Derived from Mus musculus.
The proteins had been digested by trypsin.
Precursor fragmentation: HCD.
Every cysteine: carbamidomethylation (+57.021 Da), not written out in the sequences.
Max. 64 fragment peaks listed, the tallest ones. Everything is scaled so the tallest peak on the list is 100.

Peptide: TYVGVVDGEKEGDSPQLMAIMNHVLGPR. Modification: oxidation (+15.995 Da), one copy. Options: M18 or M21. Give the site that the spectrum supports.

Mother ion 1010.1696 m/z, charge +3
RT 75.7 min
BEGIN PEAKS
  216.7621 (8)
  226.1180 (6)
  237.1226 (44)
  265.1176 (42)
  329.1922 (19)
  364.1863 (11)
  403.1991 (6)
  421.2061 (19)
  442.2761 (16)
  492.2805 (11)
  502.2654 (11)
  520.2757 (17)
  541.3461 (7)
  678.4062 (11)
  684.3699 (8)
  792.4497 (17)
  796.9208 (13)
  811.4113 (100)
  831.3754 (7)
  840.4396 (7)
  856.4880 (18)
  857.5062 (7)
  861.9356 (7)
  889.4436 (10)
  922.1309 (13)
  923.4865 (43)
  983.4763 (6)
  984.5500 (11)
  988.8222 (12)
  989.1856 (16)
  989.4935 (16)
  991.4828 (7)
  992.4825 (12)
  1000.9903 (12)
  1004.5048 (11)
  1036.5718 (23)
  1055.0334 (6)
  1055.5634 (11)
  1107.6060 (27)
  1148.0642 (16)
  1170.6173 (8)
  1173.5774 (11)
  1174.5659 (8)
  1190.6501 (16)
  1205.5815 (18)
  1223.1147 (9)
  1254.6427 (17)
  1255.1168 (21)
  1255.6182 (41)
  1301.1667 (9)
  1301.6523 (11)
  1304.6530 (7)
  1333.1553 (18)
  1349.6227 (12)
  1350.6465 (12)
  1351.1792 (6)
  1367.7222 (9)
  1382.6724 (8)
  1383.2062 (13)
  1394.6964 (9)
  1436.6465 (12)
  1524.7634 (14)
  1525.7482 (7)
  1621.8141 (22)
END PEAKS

Fits M18, not M21: y(8) at 923.4865, y(9) at 1036.5718 and y(10) at 1107.6060. The site is M18: TYVGVVDGEKEGDSPQLM[+15.9949]AIMNHVLGPR.

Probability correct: 0.99
Annotated peaks: 226.1180 (PQ internal) | 237.1226 (a(2)) | 265.1176 (b(2)) | 329.1922 (y(3)) | 364.1863 (b(3)) | 403.1991 (b(4)-H2O) | 421.2061 (b(4)) | 442.2761 (y(4)) | 492.2805 (a(5)) | 502.2654 (b(5)-H2O) | 520.2757 (b(5)) | 541.3461 (y(5)) | 678.4062 (y(6)) | 684.3699 (y(12)++) | 792.4497 (y(7)) | 796.9208 (y(14)++) | 831.3754 (b(16)++) | 840.4396 (y(15)++) | 889.4436 (y(16)-NH3++) | 922.1309 (y(26)+++) | 923.4865 (y(8)) | 1036.5718 (y(9)) | 1055.0334 (y(19)++) | 1107.6060 (y(10)) | 1148.0642 (y(21)++) | 1173.5774 (y(22)-CH4SO++) | 1190.6501 (y(11)-CH4SO) | 1205.5815 (y(22)++) | 1223.1147 (y(23)-CH4SO++) | 1254.6427 (y(11)) | 1255.1168 (y(23)++) | 1255.6182 (y(23)++ isotope) | 1304.6530 (y(24)++) | 1333.1553 (y(25)++) | 1349.6227 (b(13)) | 1350.6465 (b(25)++) | 1367.7222 (y(12)) | 1382.6724 (y(26)++) | 1436.6465 (b(14))
Another precursor seems to contribute: ILATPPQEDAPSVDIANIR, charge 2, m/z 1010.54; its peaks: 984.5500 (y(9)) | 1170.6173 (y(11)) | 1524.7634 (y(14)) | 1621.8141 (y(15))